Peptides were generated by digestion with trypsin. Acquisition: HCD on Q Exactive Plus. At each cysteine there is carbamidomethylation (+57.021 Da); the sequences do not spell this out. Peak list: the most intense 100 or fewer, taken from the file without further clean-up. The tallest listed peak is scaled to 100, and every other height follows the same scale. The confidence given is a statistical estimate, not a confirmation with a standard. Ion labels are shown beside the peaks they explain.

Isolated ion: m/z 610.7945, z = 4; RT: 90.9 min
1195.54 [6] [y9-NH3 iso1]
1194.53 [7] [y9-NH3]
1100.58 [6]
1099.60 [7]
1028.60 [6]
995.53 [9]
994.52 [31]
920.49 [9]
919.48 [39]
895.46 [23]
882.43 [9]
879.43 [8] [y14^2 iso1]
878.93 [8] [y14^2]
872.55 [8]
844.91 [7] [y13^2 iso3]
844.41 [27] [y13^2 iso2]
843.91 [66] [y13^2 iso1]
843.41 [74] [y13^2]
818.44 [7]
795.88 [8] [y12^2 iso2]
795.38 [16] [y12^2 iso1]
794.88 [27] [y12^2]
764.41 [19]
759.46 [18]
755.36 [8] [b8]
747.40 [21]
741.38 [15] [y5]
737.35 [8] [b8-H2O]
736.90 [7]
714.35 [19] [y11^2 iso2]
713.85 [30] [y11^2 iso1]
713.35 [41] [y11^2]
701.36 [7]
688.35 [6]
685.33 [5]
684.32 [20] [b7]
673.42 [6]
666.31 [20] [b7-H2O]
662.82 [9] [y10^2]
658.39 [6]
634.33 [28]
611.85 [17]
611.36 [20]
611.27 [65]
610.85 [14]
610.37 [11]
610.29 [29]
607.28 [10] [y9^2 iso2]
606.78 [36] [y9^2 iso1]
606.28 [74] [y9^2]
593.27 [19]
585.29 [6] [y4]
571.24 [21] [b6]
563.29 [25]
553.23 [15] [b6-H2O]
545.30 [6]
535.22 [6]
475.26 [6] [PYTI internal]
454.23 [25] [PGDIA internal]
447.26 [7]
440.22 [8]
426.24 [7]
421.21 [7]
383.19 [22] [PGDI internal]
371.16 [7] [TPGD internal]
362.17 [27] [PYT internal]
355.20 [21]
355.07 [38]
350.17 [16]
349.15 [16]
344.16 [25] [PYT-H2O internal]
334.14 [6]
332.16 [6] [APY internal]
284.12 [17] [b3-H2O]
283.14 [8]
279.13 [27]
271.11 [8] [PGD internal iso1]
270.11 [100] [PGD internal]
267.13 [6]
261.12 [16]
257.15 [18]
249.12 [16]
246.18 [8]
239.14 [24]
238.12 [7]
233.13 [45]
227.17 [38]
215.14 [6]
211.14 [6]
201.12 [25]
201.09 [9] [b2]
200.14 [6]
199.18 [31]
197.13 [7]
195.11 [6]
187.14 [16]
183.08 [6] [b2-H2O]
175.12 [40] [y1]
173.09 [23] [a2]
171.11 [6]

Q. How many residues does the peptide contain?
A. 21 residues long.

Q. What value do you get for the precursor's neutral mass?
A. That works out to 2439.149 Da: (m/z − 1.00728) × 4.

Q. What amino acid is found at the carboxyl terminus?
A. Arginine [R].

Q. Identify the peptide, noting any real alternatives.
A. EATPGDIAPYTIPEEDRHCIR [very strong]

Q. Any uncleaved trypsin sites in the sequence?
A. The count is 1, after R17.